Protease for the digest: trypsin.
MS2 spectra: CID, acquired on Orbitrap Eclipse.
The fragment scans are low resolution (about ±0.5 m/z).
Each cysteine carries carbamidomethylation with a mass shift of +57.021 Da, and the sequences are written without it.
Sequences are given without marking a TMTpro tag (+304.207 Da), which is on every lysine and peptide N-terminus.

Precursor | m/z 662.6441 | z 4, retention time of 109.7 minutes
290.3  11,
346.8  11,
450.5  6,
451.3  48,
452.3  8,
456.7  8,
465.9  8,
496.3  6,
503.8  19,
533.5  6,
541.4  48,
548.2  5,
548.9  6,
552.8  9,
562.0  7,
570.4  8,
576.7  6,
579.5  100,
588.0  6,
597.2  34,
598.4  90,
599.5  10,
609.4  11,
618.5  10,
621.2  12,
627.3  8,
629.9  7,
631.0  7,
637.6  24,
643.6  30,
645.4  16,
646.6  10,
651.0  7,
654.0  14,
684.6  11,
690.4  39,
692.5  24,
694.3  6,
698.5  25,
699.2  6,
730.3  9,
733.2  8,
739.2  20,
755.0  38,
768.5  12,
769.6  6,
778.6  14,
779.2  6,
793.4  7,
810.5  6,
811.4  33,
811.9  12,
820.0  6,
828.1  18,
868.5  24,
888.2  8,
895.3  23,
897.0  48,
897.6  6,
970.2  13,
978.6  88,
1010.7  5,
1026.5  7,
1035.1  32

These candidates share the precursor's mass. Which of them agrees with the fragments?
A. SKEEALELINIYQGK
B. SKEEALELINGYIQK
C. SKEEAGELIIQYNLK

B
b and y ions matched in the spectrum: 10 for A, 17 for B and 3 for C.

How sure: confident, 99%
Marked peaks: y2 2+ 290.3, y3 2+ 346.8, y1 451.3, y1 isotope 452.3, y5 2+ 456.7, y7 2+ 570.4, y2 579.5, y3 692.5, b7 2+ 698.5, b8 2+ 755.0, b9 2+ 811.4, b10 2+ 868.5, b11 2+ 897.0, b12 2+ 978.6, b13 2+ 1035.1